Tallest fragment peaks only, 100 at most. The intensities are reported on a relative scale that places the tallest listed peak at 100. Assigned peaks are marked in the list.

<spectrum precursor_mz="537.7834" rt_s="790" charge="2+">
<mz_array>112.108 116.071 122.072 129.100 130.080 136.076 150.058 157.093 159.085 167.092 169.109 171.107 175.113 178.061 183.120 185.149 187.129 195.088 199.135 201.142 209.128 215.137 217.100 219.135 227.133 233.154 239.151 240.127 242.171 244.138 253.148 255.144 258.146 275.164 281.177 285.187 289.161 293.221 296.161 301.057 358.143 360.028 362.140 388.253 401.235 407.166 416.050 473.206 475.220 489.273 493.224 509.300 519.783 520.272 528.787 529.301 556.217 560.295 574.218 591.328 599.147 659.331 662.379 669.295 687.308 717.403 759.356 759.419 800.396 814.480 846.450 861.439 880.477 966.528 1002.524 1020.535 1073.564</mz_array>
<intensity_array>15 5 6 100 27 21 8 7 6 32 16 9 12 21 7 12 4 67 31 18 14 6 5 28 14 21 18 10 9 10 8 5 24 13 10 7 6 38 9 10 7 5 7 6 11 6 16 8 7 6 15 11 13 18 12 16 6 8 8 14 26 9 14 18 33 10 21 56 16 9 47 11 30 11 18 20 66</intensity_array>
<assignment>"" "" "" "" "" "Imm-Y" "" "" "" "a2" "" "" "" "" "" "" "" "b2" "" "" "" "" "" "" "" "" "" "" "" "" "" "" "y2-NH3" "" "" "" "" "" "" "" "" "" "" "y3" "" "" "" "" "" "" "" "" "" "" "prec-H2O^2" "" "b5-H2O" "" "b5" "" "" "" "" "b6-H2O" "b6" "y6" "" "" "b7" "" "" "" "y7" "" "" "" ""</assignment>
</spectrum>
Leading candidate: GHYDTLIQK
Posterior probability: 99%
Elemental formula: C48H75N13O15
Precursor error: +1.6 ppm
Share of listed intensity explained: 22%
Backbone bonds with an ion: 5 of 8
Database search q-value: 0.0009
Neutral mass: 1073.552 Da
Cleavage: one end was not made by the enzyme
Order not shown by the fragments: G1-H2, D4-T5, Q8-K9

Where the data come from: The proteins were cleaved with trypsin.